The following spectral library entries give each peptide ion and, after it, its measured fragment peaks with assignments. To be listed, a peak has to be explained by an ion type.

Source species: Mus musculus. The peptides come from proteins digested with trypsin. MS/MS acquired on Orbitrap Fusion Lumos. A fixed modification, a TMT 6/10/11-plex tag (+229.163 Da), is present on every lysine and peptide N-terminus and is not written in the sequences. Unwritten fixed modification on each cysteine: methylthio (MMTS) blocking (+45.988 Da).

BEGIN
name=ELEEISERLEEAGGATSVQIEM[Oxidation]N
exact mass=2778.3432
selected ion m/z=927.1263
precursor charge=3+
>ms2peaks
1059.540 / 167 b7
1016.508 / 999 b17(2+) isotope
1016.006 / 524 b17(2+)
1007.502 / 980 b17-17(2+)
1007.001 / 644 b17-18(2+)
972.992 / 690 b16(2+) isotope
972.490 / 436 b16(2+)
963.484 / 258 b16-18(2+)
921.967 / 836 b15(2+)
886.448 / 973 b14(2+)
857.938 / 268 b13(2+)
843.466 / 240 b5
829.928 / 311 b12(2+) isotope
829.427 / 158 b12(2+)
793.909 / 511 b11(2+)
730.383 / 497 b4
729.889 / 239 b10(2+) isotope
729.387 / 175 b10(2+)
601.339 / 287 b3
472.297 / 225 b2
359.213 / 448 b1
331.218 / 162 a1
280.096 / 275 y2
230.170 / 980 intact tag
133.061 / 158 y1
102.055 / 210 imm E
101.071 / 198 imm Q
END
Estimated confidence: confident

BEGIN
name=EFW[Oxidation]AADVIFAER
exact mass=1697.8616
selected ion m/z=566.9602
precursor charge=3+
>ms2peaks
1064.521 / 165 b7
991.518 / 99 y9
965.453 / 999 b6
947.444 / 109 b6-18
920.482 / 207 y8
850.432 / 108 b5
849.444 / 621 y7
779.391 / 504 b4
734.419 / 324 y6
708.354 / 601 b3
635.349 / 853 y5
522.266 / 853 y4
506.280 / 746 b2
375.198 / 344 y3
359.212 / 279 b1
331.218 / 110 a1
230.170 / 718 intact tag
175.118 / 406 y1
120.080 / 771 imm F
102.055 / 277 imm E
END
Estimated confidence: fairly confident